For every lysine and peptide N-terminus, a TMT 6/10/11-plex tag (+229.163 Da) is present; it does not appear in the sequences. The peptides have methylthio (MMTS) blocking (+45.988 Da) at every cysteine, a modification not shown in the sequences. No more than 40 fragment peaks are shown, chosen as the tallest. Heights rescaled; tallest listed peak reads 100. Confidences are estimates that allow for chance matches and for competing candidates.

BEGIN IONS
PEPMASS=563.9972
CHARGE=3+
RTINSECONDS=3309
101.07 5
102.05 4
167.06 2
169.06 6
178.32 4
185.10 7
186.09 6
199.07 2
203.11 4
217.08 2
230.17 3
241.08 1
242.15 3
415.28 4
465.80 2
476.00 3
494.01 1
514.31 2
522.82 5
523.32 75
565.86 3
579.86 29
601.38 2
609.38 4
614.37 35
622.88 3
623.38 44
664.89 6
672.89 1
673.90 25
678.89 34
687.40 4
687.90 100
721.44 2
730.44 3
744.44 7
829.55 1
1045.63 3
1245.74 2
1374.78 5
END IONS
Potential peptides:
1. KLETDISQIQG - high
Mods: only the fixed ones
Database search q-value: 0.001
Measured neutral mass: 1688.970 Da
Termini: one end was not made by the enzyme
Residues whose order the peaks leave open: K1-E3, Q8-G11
Peak assignments:
* 101.07 = immonium Q
* 102.05 = immonium E
* 186.09 = y2-H2O
* 199.07 = internal-TD-H2O
* 217.08 = internal-TD
* 230.17 = cleaved tag
* 242.15 = internal-QI
* 415.28 = b3²⁺
* 465.80 = b4²⁺
* 514.31 = b5-H2O²⁺
* 523.32 = b5²⁺
* 579.86 = b6²⁺
* 614.37 = b7-H2O²⁺
* 623.38 = b7²⁺
* 678.89 = b8-NH3²⁺
* 829.55 = b3
* 1045.63 = b5
* 1245.74 = b7

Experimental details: organism=Mus musculus. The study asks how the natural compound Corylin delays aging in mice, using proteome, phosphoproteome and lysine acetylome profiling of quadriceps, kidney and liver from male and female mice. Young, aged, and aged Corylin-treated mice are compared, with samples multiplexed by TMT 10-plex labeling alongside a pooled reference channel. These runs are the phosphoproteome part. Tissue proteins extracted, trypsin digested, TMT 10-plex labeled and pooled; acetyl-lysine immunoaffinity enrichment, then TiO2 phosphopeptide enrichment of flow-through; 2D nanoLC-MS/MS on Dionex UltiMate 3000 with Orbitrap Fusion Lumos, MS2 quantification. The protease here was trypsin. Instrument of acquisition: Orbitrap Fusion Lumos.